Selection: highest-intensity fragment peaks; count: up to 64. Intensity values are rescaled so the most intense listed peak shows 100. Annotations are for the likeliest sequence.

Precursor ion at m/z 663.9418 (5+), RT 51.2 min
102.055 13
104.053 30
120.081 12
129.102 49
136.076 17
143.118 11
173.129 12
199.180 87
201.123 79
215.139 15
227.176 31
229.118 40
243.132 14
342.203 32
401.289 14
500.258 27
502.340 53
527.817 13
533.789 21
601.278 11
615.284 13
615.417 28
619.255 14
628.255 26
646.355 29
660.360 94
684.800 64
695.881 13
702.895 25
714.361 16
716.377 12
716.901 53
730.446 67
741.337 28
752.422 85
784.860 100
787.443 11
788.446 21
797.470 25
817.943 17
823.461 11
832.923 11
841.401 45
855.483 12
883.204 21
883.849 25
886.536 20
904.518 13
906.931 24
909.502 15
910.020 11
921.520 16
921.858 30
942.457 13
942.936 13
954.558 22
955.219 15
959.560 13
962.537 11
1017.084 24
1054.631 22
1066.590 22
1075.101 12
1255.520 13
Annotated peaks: 102.055 [immonium E]; 104.053 [immonium M]; 120.081 [immonium F]; 500.258 [y5]; 533.789 [b10++]; 615.284 [y6]; 619.255 [y11-H2O++]; 628.255 [y11++]; 660.360 [b13++]; 684.800 [y12++]; 716.901 [b14++]; 741.337 [y13++]; 752.422 [b15++]; 784.860 [y14++]; 817.943 [b16++]; 841.401 [y15++]; 906.931 [y16++]; 909.502 [b18-NH3++]; 942.457 [y17++]; 1255.520 [y11]
Putative peptide: HDASKPLFGLPVGIAMLSLIEQDHMDGGPNR
Confidence: fairly high
Mods: none | Molecular formula: C145H231N41O44S2 | Monoisotopic mass: 3314.6540 Da | Explained intensity: 40% | Protein match: GreA/GreB family elongation factor (Amuc_0531, B2UNZ9) | Organism: Akkermansia muciniphila | Residues whose order the peaks leave open: H1-L10, P11-G13, E21-M25, G27-R31

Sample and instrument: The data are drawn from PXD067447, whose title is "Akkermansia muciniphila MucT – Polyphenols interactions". Biological source: Akkermansia muciniphila ATCC BAA-835. Peptides were generated by digestion with trypsin. MS/MS on Orbitrap Exploris 480, fragmentation by HCD.